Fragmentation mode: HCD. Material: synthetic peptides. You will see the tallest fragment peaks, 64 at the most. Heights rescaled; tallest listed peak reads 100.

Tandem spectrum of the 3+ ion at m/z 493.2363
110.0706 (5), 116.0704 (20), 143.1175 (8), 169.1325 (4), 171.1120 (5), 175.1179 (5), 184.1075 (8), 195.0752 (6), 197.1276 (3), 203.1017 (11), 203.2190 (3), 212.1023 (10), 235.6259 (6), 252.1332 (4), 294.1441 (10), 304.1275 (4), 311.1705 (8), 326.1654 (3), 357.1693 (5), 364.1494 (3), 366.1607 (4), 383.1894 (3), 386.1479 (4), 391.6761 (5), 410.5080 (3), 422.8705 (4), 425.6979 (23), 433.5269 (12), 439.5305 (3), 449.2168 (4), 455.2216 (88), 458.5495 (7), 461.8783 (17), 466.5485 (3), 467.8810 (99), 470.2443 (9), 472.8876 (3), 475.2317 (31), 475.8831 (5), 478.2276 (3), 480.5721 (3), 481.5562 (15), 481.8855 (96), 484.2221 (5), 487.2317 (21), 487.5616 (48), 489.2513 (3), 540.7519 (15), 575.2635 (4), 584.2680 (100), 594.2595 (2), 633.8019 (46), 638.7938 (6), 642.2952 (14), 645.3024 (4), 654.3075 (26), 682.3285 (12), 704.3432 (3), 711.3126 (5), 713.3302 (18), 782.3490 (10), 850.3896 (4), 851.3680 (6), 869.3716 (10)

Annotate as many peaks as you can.
175.12 -> y1, 470.24 -> y4, 235.63 -> y4^2+, 642.30 -> y6, 713.33 -> y7, 357.17 -> y7^2+, 850.39 -> y8, 425.70 -> y8^2+, 475.23 -> y9^2+, 540.75 -> y10^2+, 584.27 -> y11^2+, 633.80 -> y12^2+, 422.87 -> y12^3+, 682.33 -> y13^2+, 455.22 -> y13^3+, 212.10 -> b2, 311.17 -> b3, 383.19 -> b7^2+, 195.08 -> b2-17, 294.14 -> b3-17, 184.11 -> a2, 487.23 -> precursor-18^3+, 487.56 -> precursor-17^3+, 169.13 -> internal PV-28, 197.13 -> internal PV, 110.07 -> immonium H

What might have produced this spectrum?
NPVSMVHAGDGTHR
ID confidence: 99%